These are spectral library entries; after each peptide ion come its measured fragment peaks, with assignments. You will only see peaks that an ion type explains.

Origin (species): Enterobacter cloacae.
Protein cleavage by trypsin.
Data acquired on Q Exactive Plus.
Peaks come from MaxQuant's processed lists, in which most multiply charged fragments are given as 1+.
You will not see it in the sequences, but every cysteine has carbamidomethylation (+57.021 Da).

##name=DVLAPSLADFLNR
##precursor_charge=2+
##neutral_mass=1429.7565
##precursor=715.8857
#m/z	Int.	annotation
120.081	0.089	imm(F)
157.098	0.022	int(PS-CO)
157.134	0.018	int(LA-CO)
175.120	0.054	y1
185.093	0.033	int(PS)
185.129	0.017	int(LA)
187.108	0.142	a2
215.103	0.331	b2
328.188	0.308	b3
369.214	0.019	int(LAPS)
399.226	0.045	b4
484.243	0.023	int(PSLAD)
549.317	0.114	y4
664.344	0.056	y5
735.380	0.108	y6
848.466	0.062	y7
935.497	0.108	y8
1015.532	0.031	y9-NH3
1032.552	1.000	y9
1103.589	0.156	y10
1216.670	0.043	y11
ID confidence: 99%

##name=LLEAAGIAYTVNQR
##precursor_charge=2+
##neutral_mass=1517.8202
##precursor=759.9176
#m/z	Int.	annotation
136.076	0.113	imm(Y)
175.119	0.096	y1
185.129	0.058	int(IA)
199.181	0.344	a2
201.088	0.049	int(EA)
227.176	0.292	b2
243.134	0.070	int(LE)
272.125	0.070	int(EAA)
314.171	0.109	int(LEA)
356.218	0.183	b3
385.208	0.113	int(LEAA)
400.195	0.042	y3-NH3
417.221	0.097	y3
427.257	0.089	b4
516.290	0.073	y4
537.304	0.043	b6-H2O
555.316	0.113	b6
617.338	0.190	y5
780.402	0.455	y6
851.439	1.000	y7
964.525	0.208	y8
1021.545	0.927	y9
1092.581	0.460	y10
1163.619	0.344	y11
1292.662	0.285	y12
ID confidence: 99%